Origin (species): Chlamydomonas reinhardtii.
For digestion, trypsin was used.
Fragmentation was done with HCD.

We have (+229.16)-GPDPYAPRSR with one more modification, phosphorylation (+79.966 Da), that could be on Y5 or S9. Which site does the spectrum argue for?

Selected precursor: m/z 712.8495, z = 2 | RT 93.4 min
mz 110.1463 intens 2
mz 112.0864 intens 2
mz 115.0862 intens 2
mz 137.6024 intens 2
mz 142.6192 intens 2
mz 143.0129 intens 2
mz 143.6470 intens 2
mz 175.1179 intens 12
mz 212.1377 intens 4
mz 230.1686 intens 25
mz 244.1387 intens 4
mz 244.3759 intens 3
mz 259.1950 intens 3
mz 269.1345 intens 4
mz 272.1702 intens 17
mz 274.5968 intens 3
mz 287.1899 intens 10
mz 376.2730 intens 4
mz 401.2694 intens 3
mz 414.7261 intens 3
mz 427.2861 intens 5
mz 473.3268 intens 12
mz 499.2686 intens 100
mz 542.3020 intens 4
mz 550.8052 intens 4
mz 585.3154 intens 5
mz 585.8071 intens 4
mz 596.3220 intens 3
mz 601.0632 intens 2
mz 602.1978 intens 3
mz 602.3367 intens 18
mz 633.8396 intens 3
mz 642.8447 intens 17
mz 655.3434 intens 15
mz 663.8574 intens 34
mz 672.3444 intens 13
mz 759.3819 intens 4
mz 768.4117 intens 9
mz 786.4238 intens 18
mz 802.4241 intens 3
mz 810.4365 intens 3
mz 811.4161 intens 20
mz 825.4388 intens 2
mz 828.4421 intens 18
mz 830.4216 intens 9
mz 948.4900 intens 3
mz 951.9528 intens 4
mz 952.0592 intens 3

A fit to b5 at 759.3819 and b6 at 830.4216 is obtained with S9 and not with Y5. The site turns out to be S9: (+229.16)-GPDPYAPRS(+79.97)R.

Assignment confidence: 99%
Assigned peaks:
112.0864,immonium R-NH3
175.1179,y1
230.1686,intact tag
244.1387,y2-H3PO4
259.1950,a1
287.1899,b1
414.7261,y7-H3PO4²⁺
499.2686,b3
585.3154,PYAPR internal
596.3220,b4
663.8574,precursor-H3PO4²⁺
759.3819,b5
802.4241,a6
828.4421,y7-H3PO4
830.4216,b6